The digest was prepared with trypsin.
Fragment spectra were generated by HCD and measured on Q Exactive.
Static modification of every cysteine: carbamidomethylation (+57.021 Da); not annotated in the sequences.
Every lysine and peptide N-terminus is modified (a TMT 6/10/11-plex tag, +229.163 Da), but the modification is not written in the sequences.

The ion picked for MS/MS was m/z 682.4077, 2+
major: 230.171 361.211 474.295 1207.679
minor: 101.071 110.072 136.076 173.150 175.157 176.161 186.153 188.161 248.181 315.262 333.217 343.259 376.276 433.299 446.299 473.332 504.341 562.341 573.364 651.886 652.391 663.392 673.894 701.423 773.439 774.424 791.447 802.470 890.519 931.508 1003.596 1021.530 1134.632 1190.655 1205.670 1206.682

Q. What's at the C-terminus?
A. Lysine [K].

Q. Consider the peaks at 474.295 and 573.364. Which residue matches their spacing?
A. The spacing of 99.069 matches valine (V), whose residue mass is 99.068.

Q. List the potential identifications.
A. MLVQTEGK, high, 99%

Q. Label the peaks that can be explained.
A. intact tag 230.171; b1 361.211; b2 474.295; b3 573.364; y4 663.392; y1 376.276; y6 890.519; y2 433.299; y5 791.447; a1 333.217; b4 701.423; a2 446.299; y3 562.341; y7 1003.596; b6 931.508; y5-17 774.424; parent-17^2+ 673.894; b5 802.470; y5-18 773.439; Q immonium 101.071

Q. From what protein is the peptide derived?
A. Probable bifunctional dTTP/UTP pyrophosphatase/methyltransferase protein (ASMTL, O95671), residues 576 to 583.